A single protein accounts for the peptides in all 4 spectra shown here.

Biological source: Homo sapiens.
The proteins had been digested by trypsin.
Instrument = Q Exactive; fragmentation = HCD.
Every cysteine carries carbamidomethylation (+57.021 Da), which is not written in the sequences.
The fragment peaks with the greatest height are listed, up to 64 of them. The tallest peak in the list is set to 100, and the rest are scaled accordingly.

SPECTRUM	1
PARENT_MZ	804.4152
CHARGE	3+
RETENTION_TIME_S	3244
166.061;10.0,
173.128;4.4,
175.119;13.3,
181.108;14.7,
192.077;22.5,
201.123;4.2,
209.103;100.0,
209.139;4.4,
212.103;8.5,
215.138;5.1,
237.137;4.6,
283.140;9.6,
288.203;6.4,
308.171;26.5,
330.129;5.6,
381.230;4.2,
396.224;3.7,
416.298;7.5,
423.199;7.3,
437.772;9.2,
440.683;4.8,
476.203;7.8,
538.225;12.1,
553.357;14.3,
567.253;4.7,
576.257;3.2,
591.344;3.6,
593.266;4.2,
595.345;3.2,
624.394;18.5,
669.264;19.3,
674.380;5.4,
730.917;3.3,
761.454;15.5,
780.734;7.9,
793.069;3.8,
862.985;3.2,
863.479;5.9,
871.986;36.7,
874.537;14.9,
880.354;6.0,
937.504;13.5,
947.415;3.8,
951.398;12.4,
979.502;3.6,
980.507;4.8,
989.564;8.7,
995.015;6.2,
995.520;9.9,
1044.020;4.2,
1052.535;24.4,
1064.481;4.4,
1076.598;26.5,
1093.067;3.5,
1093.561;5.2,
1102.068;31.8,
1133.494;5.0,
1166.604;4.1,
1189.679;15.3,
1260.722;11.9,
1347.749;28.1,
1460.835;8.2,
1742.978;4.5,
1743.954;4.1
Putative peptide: AHVDDMPNALSALSDLHAHKLR (prob. 99%)
Peak assignments:
175.119,y1
288.203,y2
416.298,y3
553.357,y4
624.394,y5
761.454,y6
381.230,y6^2+
874.537,y7
437.772,y7^2+
989.564,y8
1076.598,y9
1189.679,y10
595.345,y10^2+
1260.722,y11
1347.749,y12
674.380,y12^2+
1460.835,y13
730.917,y13^2+
1742.978,y16
871.986,y16^2+
937.504,y17^2+
995.015,y18^2+
1052.535,y19^2+
1102.068,y20^2+
780.734,y21^3+
209.103,b2
308.171,b3
423.199,b4
212.103,b4^2+
538.225,b5
669.264,b6
880.354,b8
440.683,b8^2+
951.398,b9
476.203,b9^2+
1064.481,b10
576.257,b11^2+
862.985,y16-H2O^2+
863.479,y16-NH3^2+
1044.020,y19-NH3^2+
1093.067,y20-H2O^2+
1093.561,y20-NH3^2+
1133.494,b11-H2O
567.253,b11-H2O^2+
181.108,a2
173.128,internal-LS-CO
201.123,internal-LS
209.139,internal-HV-CO
237.137,internal-HV
283.140,internal-PNA
330.129,internal-VDD
396.224,internal-PNAL
995.520,y18^2+ 13C

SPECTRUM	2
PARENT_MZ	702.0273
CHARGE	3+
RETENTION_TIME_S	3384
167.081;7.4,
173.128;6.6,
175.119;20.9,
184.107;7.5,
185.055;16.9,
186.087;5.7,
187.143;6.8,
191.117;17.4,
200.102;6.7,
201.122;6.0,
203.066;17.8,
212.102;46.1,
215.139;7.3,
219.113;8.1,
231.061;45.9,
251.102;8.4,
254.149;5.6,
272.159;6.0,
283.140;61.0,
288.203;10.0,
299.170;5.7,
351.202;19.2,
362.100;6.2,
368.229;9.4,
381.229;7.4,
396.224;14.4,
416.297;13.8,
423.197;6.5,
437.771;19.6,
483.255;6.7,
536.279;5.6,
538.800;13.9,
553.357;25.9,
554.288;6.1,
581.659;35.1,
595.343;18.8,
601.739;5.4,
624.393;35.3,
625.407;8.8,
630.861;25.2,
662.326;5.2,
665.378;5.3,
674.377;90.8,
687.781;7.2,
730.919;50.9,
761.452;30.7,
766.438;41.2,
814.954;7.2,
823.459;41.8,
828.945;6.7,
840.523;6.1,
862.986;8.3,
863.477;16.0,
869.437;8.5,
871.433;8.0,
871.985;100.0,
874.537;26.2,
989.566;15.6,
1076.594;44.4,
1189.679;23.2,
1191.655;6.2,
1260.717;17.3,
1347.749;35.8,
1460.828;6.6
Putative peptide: DDMPNALSALSDLHAHKLR (prob. 99%)
Peak assignments:
175.119,y1
288.203,y2
416.297,y3
553.357,y4
624.393,y5
761.452,y6
381.229,y6^2+
874.537,y7
437.771,y7^2+
989.566,y8
1076.594,y9
538.800,y9^2+
1189.679,y10
595.343,y10^2+
1260.717,y11
630.861,y11^2+
1347.749,y12
674.377,y12^2+
1460.828,y13
730.919,y13^2+
766.438,y14^2+
823.459,y15^2+
871.985,y16^2+
581.659,y16^3+
231.061,b2
362.100,b3
665.378,y12-H2O^2+
862.986,y16-H2O^2+
863.477,y16-NH3^2+
203.066,a2
173.128,internal-LS-CO
184.107,internal-PN-CO
186.087,internal-NA
201.122,internal-LS
212.102,internal-PN
254.149,internal-ALS-H2O
272.159,internal-ALS
283.140,internal-PNA
299.170,internal-NAL
396.224,internal-PNAL
483.255,internal-PNALS

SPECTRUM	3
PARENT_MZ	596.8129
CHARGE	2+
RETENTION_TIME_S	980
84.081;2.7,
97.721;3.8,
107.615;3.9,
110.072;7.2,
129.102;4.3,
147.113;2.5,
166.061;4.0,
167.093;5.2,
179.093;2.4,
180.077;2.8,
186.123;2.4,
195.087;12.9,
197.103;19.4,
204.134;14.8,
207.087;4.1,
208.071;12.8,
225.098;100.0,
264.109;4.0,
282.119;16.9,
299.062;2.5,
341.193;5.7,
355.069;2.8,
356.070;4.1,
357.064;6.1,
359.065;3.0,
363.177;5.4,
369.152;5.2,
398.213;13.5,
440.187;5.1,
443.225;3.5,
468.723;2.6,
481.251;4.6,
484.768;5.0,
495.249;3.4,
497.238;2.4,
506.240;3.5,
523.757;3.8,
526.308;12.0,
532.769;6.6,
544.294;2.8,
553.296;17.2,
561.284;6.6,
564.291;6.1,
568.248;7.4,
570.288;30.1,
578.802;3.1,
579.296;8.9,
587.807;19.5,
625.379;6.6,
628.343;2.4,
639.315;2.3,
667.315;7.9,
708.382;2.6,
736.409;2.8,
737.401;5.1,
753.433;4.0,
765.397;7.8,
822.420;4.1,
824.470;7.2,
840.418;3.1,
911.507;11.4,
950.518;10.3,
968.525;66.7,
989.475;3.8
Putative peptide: SHGSAQVKGHGK (prob. 99%)
Peak assignments:
147.113,y1
204.134,y2
341.193,y3
398.213,y4
526.308,y5
625.379,y6
753.433,y7
824.470,y8
911.507,y9
968.525,y10
484.768,y10^2+
553.296,y11^2+
225.098,b2
282.119,b3
369.152,b4
440.187,b5
568.248,b6
667.315,b7
495.249,b10^2+
523.757,b11^2+
129.102,y1-H2O
186.123,y2-H2O
736.409,y7-NH3
950.518,y10-H2O
544.294,y11-H2O^2+
207.087,b2-H2O
264.109,b3-H2O
197.103,a2
587.807,prec-H2O^2+
167.093,internal-HG-CO
195.087,internal-HG
84.081,imm(K-NH3)
110.072,imm(H)

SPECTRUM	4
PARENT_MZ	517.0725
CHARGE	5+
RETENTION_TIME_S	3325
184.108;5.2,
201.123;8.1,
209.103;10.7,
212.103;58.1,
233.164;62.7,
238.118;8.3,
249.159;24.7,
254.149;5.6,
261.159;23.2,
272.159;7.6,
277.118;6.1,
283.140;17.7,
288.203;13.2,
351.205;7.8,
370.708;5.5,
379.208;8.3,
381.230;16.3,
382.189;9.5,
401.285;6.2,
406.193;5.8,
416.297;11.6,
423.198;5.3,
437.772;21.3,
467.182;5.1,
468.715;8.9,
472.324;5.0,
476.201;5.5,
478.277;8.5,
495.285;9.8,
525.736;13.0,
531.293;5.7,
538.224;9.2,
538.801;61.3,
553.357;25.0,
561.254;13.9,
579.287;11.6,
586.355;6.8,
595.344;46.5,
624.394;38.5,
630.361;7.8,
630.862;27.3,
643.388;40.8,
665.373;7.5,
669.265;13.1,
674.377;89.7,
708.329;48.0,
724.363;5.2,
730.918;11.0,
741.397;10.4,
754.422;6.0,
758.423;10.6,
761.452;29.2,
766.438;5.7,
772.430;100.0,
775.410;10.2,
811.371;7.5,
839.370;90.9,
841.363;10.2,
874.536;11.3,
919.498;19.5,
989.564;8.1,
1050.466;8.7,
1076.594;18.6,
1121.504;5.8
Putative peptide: AVAHVDDMPNALSALSDLHAHKLR (prob. 99%)
Peak assignments:
288.203,y2
416.297,y3
553.357,y4
624.394,y5
761.452,y6
381.230,y6^2+
874.536,y7
437.772,y7^2+
989.564,y8
495.285,y8^2+
1076.594,y9
538.801,y9^2+
595.344,y10^2+
630.862,y11^2+
674.377,y12^2+
730.918,y13^2+
766.438,y14^2+
379.208,b4
478.277,b5
708.329,b7
839.370,b8
468.715,b9^2+
1050.466,b10
525.736,b10^2+
1121.504,b11
561.254,b11^2+
665.373,y12-H2O^2+
811.371,a8
184.108,internal-PN-CO
201.123,internal-LS
209.103,internal-AH
212.103,internal-PN
254.149,internal-ALS-H2O
272.159,internal-ALS
283.140,internal-PNA
423.198,internal-AHVD

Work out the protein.
Hemoglobin subunit alpha (HBA1, P69905).

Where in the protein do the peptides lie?
SHGSAQVKGHGK (50-61), AVAHVDDMPNALSALSDLHAHKLR (70-93), AHVDDMPNALSALSDLHAHKLR (72-93), DDMPNALSALSDLHAHKLR (75-93).

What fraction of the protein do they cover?
25% of the sequence (36 out of 142 residues).